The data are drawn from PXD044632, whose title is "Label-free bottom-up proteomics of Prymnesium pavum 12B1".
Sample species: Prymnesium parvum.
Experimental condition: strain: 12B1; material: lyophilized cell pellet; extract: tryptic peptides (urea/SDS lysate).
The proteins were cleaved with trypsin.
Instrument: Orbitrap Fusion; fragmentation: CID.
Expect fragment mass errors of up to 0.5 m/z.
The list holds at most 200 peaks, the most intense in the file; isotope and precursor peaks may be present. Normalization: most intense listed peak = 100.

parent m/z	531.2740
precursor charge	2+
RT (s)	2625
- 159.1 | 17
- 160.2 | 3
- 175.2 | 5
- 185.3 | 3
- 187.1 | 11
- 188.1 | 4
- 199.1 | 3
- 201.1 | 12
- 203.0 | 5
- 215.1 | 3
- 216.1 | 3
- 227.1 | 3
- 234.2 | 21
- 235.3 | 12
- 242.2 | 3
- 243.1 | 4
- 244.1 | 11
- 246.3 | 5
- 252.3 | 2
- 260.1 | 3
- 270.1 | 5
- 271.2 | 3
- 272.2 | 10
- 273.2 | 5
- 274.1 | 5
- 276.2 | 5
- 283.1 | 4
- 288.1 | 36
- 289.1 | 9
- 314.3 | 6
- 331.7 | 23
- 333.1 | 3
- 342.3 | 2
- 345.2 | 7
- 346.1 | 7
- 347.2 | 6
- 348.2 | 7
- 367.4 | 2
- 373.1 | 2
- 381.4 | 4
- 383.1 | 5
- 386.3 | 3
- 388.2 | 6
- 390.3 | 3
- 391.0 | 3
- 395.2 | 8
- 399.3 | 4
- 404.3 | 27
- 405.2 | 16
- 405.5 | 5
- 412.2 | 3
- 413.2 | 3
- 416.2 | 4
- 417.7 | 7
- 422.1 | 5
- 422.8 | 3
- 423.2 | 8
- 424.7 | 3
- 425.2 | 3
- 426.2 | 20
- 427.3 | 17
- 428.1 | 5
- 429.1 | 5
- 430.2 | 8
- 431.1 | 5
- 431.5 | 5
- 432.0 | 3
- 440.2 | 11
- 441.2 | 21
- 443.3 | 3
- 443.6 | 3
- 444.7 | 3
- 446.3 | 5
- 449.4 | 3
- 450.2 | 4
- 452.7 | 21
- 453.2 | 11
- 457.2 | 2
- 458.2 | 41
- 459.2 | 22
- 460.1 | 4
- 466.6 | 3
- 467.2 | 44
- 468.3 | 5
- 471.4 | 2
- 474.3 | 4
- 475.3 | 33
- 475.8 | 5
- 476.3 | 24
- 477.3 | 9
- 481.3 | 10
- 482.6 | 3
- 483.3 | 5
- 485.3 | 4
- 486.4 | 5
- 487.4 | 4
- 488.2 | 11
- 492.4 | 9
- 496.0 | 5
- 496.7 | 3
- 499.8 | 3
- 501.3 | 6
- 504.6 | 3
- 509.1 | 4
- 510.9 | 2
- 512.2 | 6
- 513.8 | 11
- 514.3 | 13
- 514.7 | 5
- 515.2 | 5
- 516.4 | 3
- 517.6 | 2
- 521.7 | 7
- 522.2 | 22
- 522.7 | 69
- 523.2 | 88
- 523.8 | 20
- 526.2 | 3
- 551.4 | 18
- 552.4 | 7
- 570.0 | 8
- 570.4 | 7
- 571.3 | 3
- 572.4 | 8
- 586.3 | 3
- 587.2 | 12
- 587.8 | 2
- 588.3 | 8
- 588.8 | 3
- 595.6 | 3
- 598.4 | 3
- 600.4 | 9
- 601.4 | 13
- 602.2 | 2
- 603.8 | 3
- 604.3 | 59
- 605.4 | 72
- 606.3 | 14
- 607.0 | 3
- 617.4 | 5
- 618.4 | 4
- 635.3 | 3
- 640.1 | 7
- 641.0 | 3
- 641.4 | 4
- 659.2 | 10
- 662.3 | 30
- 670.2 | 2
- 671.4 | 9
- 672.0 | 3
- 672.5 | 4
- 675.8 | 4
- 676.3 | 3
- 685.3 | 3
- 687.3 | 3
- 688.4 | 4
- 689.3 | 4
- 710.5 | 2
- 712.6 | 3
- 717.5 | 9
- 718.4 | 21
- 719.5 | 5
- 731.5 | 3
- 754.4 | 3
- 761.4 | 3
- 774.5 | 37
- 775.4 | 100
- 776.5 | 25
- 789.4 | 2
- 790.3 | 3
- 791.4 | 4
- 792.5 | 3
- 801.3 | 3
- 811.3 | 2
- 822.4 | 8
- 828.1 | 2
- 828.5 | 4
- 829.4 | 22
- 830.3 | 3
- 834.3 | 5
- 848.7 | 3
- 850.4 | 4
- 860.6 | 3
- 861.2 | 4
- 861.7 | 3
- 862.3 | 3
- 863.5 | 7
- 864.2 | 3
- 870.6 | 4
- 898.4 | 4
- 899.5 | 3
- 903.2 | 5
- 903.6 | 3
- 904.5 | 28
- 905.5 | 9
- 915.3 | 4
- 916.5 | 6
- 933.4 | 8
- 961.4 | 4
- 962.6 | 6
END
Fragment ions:
y2 +SK 234.2
y4 +GL 404.3
y5 +A 475.3
y6 +E 604.3
y7 +L 717.5
y8 +G 774.5
b2 +TG 159.1
b3 +E 288.1
b4 +G 345.2
b5 +L 458.2
b6 +E 587.2
b9 +AGL 828.5
b3-H2O 270.1
b5-H2O 440.2
a3 260.1
precursor-H2O^2 522.7
precursor-NH3^2 523.2
Ranked matches:
1) TGEGLEAGLSK [0.99]
From protein: ADP-ribosylation factor-like protein 3 (AB1Y20_022692, A0AB34JJJ3)
Position in protein: 161-171
Taxon: Prymnesium parvum
Precursor neutral mass: 1060.533 Da